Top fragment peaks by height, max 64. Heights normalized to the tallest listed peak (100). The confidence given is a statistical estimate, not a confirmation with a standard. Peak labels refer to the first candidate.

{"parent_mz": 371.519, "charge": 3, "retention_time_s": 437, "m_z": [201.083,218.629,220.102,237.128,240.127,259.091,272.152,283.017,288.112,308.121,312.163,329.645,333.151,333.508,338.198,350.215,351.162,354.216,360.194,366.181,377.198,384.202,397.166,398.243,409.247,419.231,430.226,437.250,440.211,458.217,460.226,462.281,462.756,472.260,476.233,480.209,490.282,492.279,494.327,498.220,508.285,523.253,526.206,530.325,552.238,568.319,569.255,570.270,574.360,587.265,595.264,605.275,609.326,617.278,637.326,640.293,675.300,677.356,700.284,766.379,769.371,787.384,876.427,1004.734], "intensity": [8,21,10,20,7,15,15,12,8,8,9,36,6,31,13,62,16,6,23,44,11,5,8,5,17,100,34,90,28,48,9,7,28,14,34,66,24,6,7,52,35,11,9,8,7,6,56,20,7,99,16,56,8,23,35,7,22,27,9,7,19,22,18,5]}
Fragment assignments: {"476.233": "y_4", "605.275": "y_5 +E", "876.427": "y_8 +LSA", "350.215": "b_3 +VHL", "437.250": "b_4 +S", "508.285": "b_5 +A", "637.326": "b_6 +E", "766.379": "b_7 +E", "201.083": "y_2-H2O", "458.217": "y_4-H2O", "587.265": "y_5-H2O"}
Interpretation: VHLSAEEKEA
Probability: 99%
Alternatives: none
Calculated monoisotopic mass: 1111.5510 Da | Intensity explained: 33% | Bonds covered: 6 of 9 | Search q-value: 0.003 | Observed mass: 1111.535 Da | Cleavage: one end was not made by the enzyme | Residues whose order the peaks leave open: V1-H2, K8-A10

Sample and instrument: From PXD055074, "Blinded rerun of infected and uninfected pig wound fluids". organism=Sus scrofa domesticus. Conditions of this sample: material: wound fluid from dressing; time: 24 hours post infection (day 1); extract: endogenous peptides (30 kDa filtrate). Digestion protease: trypsin. Measured on timsTOF HT.